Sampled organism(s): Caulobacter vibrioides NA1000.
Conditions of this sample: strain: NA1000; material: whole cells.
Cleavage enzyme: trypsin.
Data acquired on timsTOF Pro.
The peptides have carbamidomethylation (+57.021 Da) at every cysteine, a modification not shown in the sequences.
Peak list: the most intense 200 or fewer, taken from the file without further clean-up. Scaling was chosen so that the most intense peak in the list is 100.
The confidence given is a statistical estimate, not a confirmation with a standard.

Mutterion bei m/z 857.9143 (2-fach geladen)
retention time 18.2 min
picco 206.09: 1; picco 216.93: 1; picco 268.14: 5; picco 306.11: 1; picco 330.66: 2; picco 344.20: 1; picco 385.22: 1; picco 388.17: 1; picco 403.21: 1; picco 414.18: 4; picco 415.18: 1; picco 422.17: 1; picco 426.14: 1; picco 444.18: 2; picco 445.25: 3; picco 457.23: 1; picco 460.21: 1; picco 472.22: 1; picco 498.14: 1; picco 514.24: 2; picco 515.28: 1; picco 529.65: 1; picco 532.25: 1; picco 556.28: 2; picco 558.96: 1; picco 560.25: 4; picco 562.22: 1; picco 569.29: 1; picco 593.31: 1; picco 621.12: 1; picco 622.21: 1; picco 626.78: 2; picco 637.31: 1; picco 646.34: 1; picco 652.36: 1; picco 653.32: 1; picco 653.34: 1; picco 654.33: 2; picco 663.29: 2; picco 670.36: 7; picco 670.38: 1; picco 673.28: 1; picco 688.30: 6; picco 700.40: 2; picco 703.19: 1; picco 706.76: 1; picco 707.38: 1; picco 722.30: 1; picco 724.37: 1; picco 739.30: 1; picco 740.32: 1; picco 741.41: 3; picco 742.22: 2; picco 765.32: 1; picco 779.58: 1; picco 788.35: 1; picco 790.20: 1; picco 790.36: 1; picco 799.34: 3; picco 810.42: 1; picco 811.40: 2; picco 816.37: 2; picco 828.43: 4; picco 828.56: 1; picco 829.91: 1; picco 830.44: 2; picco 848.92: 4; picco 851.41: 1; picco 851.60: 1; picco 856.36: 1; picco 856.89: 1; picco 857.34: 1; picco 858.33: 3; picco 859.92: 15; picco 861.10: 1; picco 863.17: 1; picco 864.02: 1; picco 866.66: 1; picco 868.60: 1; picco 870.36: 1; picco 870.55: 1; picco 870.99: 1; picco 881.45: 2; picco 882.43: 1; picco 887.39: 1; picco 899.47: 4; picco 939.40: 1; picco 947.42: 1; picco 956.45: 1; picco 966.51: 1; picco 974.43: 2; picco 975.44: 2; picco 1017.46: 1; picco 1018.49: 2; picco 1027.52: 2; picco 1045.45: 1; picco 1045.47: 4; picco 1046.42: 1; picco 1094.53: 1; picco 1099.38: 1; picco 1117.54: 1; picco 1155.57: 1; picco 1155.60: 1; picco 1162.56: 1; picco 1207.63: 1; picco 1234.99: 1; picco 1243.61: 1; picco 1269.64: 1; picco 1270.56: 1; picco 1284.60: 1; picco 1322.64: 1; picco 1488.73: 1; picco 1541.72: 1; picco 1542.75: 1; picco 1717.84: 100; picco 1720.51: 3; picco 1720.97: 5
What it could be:
1. (-17.03)-QRYEQQASAPQAQAR (99%)
Modified residues: cyclisation to pyroglutamate on the N-terminus
Elemental formula: C71H111N25O25
Theoretical neutral mass: 1713.8183 Da
Explained intensity: 27%
Cleavages seen: 8 of 14
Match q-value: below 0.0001
Taxon: Caulobacter vibrioides
Measured neutral mass: 1713.814 Da
Residues whose order the peaks leave open: Q1-R2, Y3-E4, P10-Q11, A12-R15
Fragment matches: 268.14 -> b2, 403.21 -> a3, 414.18 -> b3-NH3, 415.18 -> b3-NH3 13C, 445.25 -> y4, 514.24 -> b9-H2O^2, 532.25 -> a4, 556.28 -> y5-NH3, 560.25 -> b4, 569.29 -> y11-H2O^2, 626.78 -> b11-H2O^2, 653.34 -> y6-NH3, 670.36 -> y6, 688.30 -> b5, 724.37 -> y7-NH3, 741.41 -> y7, 799.34 -> b6-NH3, 810.42 -> y8-H2O, 811.40 -> y8-NH3, 816.37 -> b6, 828.43 -> y8, 848.92 -> parent-H2O^2, 870.36 -> b7-NH3, 881.45 -> y9-H2O, 882.43 -> y9-NH3, 887.39 -> b7, 899.47 -> y9, 974.43 -> b8, 1027.52 -> y10, 1045.47 -> b9, 1155.60 -> y11